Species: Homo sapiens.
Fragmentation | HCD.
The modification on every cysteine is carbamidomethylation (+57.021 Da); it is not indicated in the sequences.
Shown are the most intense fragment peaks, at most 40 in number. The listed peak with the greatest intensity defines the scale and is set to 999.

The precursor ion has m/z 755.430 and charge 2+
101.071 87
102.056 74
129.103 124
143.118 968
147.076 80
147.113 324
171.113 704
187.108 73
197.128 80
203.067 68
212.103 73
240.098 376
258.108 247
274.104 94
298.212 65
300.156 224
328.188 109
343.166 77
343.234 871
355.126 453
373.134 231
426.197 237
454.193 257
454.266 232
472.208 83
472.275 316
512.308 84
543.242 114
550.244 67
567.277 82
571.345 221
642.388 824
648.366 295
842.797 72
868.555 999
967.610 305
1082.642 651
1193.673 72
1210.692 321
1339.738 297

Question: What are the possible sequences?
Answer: AVEQDVLIAVEPVK
Est. probability: 0.99
Other possibilities: none in contention

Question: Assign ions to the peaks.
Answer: 147.113: y1, 343.234: y3, 472.275: y4, 571.345: y5, 642.388: y6, 868.555: y8, 967.610: y9, 1082.642: y10, 1210.692: y11, 1339.738: y12, 171.113: b2, 300.156: b3, 543.242: b5, 129.103: y1-H2O, 454.266: y4-H2O, 1193.673: y11-NH3, 143.118: a2, 197.128: int. PV, 240.098: int. EQ-H2O, 258.108: int. EQ, 298.212: int. LIA, 328.188: int. DVL, 355.126: int. EQD-H2O, 373.134: int. EQD, 101.071: Imm-Q, 102.056: Imm-E